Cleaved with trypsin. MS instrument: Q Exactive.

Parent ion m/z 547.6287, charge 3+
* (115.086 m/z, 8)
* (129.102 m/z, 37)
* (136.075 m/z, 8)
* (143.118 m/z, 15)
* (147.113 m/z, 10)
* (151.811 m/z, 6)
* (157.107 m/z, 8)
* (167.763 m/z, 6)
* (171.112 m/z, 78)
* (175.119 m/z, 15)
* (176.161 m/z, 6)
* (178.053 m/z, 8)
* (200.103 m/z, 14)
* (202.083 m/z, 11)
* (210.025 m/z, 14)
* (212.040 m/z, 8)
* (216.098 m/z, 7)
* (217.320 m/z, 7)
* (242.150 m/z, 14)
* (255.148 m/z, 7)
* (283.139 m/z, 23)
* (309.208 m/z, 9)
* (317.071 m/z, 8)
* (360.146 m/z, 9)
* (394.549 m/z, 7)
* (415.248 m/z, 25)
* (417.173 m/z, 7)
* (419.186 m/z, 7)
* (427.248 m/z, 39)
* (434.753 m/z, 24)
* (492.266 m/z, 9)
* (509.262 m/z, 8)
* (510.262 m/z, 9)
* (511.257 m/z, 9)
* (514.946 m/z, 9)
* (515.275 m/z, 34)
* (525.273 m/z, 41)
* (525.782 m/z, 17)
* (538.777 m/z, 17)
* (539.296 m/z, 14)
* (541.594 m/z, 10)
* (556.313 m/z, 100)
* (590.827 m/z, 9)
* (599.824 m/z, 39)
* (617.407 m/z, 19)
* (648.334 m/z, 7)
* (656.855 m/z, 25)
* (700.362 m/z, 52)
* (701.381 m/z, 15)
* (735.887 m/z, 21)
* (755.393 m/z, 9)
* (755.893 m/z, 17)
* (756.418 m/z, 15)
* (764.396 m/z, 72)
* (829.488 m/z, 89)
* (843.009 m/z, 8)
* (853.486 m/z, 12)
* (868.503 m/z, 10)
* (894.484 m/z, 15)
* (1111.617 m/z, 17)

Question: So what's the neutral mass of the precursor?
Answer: Mass (neutral) 1639.864 Da, computed as (m/z − 1.00728) × 3.

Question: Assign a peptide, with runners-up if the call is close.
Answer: LGASNSPGQPN(+0.98)SVKRK
Conf.: 0.98
Lower-ranked matches: n/a

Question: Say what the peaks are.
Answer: y1 147.113; y5 617.407; y5^2 309.208; y7 829.488; y7^2 415.248; y10 1111.617; y10^2 556.313; y11^2 599.824; y12^2 656.855; y13^2 700.362; y14^2 735.887; y15^2 764.396; b2 171.112; b3 242.150; y1-H2O 129.102; y11-H2O^2 590.827; y12-NH3^2 648.334; y15-H2O^2 755.393; a2 143.118; int. SN 202.083; int. GAS 216.098; int. PGQ 283.139; y15-H2O^2 iso1 755.893

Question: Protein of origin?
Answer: RNA-binding protein 25 (RBM25, P49756, Homo sapiens), residues 672 to 687 (not unique: other genes encoding it, 1).

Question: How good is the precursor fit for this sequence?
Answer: Theory gives m/z 547.6287; the error is then +0.1 ppm.

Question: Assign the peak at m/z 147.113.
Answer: For m/z 147.113, the assignment is y1: the last residue (K), charge 1+.

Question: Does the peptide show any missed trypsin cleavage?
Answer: Yes, 2: after K14 and R15.